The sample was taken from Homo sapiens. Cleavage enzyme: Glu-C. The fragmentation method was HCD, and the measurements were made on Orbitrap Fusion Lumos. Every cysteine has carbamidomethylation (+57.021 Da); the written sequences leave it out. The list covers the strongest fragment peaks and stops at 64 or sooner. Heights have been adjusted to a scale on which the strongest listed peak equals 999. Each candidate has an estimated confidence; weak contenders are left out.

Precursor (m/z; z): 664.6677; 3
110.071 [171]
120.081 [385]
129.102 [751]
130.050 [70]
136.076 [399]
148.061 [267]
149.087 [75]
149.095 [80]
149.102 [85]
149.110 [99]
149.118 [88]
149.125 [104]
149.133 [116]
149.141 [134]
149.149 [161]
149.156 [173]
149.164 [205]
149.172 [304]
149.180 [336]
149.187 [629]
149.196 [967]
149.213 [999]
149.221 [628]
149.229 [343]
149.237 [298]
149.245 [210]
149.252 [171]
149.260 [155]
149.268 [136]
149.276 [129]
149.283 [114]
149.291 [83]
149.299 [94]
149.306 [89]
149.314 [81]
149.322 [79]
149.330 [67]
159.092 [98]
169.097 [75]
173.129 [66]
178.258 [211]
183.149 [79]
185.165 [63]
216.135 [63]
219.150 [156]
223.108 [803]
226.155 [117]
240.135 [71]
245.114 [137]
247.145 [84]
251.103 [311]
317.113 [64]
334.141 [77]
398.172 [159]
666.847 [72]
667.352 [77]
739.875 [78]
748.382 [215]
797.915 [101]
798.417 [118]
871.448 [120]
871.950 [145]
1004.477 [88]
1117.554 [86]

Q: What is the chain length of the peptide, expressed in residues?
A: Residues: 16.

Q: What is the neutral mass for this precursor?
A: From (m/z − 1.00728) × 3 we get 1990.981 Da.

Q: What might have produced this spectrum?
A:
1. SYFVYSKLNVQKSNWE (near certain, 99%)

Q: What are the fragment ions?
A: F immonium 120.081, y1-H2O+ 130.050, Y immonium 136.076, y1+ 148.061, W immonium 159.092, a2+ 223.108, b2+ 251.103, y2+ 334.141, b3+ 398.172, y11++ 666.847, y11++ 13C 667.352, y12-NH3++ 739.875, y12++ 748.382, y13++ 797.915, y13++ 13C 798.417, y14++ 871.448, y14++ 13C 871.950, y8+ 1004.477, y9+ 1117.554

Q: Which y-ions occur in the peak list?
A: y1, y2, y8, y9, y11, y12, y13 and y14.